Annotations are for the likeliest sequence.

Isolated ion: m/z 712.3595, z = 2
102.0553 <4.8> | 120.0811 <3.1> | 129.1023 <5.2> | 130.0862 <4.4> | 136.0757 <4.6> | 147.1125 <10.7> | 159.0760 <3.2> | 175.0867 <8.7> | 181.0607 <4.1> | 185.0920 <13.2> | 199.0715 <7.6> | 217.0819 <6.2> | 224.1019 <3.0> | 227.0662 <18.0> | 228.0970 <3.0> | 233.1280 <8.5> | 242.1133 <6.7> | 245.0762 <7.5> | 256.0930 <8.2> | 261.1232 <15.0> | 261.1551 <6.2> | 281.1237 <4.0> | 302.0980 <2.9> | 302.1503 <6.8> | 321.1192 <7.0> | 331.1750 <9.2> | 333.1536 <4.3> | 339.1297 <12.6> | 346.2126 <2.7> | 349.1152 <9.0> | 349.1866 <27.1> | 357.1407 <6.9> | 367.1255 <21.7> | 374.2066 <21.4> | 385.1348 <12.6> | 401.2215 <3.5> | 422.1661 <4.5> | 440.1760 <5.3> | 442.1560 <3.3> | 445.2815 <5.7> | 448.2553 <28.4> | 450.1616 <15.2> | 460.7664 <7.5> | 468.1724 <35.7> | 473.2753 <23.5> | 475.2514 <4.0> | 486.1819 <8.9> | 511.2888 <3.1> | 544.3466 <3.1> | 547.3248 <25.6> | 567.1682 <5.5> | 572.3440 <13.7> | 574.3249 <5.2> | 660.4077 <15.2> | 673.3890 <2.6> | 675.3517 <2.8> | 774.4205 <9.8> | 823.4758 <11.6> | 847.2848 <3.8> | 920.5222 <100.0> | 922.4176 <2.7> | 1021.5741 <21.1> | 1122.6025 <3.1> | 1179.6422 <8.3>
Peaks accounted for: 920.5222 (y7); 448.2553 (y3); 349.1866 (y2); 547.3248 (y4); 473.2753 (internal PYIV); 374.2066 (internal PYI); 1021.5741 (y8); 227.0662 (b2-H2O); 660.4077 (y5); 261.1232 (internal PY); 572.3440 (internal PYIVV); 385.1348 (b4-H2O); 823.4758 (y6); 147.1125 (y1); 774.4205 (internal PYIVVW[Oxidation]); 331.1750 (y2-H2O); 486.1819 (b5-H2O); 233.1280 (internal PY-CO); 1179.6422 (y10); 460.7664 (y7++); 245.0762 (b2); 302.1503 (internal VW[Oxidation]); 217.0819 (a2); 129.1023 (y1-H2O); 102.0553 (a1); 136.0757 (Y immonium); 130.0862 (y1-NH3); 475.2514 (internal TPYI); 401.2215 (internal VVW[Oxidation]); 159.0760 (internal GT); 511.2888 (y8++); 302.0980 (b3)
Candidate sequences:
1. EDGTTPYIVVW[Oxidation]K, 90%
Molecular formula: C66H98N14O21
Theoretical neutral mass: 1422.7031 Da
Intensity explained: 66%
Bonds covered: 10 of 11
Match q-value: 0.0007
Protein's organism: Sordaria macrospora
Order not shown by the fragments: E1-D2

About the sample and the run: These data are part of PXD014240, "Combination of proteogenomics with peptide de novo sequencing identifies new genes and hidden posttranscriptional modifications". The sample was sourced from Sordaria macrospora. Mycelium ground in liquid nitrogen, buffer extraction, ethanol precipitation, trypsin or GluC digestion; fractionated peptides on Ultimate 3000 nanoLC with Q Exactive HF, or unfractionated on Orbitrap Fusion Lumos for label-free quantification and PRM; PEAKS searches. Sample details: strain: R19027 (wild type); genotype: wild type; genome: PRJNA391581; material: mycelium; time: 7 days; medium: BMM liquid medium; method: trypsin digestion, pH 8. Protease for the digest: trypsin.